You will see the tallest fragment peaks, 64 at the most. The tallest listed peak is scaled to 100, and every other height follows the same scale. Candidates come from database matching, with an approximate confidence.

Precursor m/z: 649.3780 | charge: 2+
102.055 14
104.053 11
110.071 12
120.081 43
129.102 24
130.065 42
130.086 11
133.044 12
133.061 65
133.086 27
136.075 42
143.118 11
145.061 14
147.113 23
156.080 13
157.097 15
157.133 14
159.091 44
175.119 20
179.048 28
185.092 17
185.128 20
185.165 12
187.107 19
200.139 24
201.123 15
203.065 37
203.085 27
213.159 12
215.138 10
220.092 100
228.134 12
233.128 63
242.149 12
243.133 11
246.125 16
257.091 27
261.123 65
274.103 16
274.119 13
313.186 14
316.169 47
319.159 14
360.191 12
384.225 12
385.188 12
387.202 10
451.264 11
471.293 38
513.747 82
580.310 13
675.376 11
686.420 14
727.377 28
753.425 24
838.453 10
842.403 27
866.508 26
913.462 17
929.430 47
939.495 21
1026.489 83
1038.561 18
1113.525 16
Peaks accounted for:
133.061,y1
220.092,y2
319.159,y3
185.128,b2
753.425,b9
866.508,b10
203.065,y2-NH3
157.133,a2
Top candidate: IAIQAGAAGIIVSN (fairly high)
Chemical formula: C57H100N16O18; Calculated monoisotopic mass: 1296.7402 Da; Mass error: +1.0 ppm; Share of listed intensity explained: 18%; Measured neutral mass: 1296.741 Da; Cleavage: one end was not made by the enzyme

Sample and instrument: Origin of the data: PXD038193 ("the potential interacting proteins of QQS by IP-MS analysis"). The sample is from Arabidopsis thaliana. Peptides were produced with trypsin as the protease. Acquisition details: instrument LTQ, fragmentation HCD.